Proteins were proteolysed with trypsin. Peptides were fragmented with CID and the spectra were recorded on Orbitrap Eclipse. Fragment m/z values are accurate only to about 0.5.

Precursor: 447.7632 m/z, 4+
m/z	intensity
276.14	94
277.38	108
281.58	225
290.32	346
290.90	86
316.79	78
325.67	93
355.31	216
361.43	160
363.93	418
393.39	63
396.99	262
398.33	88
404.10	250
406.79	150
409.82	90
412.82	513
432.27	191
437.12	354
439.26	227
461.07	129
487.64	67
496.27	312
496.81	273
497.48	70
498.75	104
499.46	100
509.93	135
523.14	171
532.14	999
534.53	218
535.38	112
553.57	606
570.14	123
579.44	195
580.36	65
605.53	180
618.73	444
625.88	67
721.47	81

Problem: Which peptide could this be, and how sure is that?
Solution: (tmtpro)-FTPAAQAAFQK(tmtpro)
Probability: 99%

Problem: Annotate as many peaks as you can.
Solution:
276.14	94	?
277.38	108	?
281.58	225	?
290.32	346	y2++
290.90	86	?
316.79	78	?
325.67	93	?
355.31	216	?
361.43	160	?
363.93	418	y3++
393.39	63	?
396.99	262	b5++
398.33	88	?
404.10	250	?
406.79	150	?
409.82	90	?
412.82	513	?
432.27	191	?
437.12	354	?
439.26	227	?
461.07	129	b6++
487.64	67	?
496.27	312	b7++
496.81	273	?
497.48	70	?
498.75	104	y6++
499.46	100	?
509.93	135	?
523.14	171	?
532.14	999	b8++
534.53	218	y7++
535.38	112	?
553.57	606	b2
570.14	123	y8++
579.44	195	y2
580.36	65	y2 13C
605.53	180	b9++
618.73	444	y9++
625.88	67	?
721.47	81	b4

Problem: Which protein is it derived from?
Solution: Hemoglobin subunit beta-2 (Hbb-b2, P02089), residues 123 to 133 (shared; other genes: 5).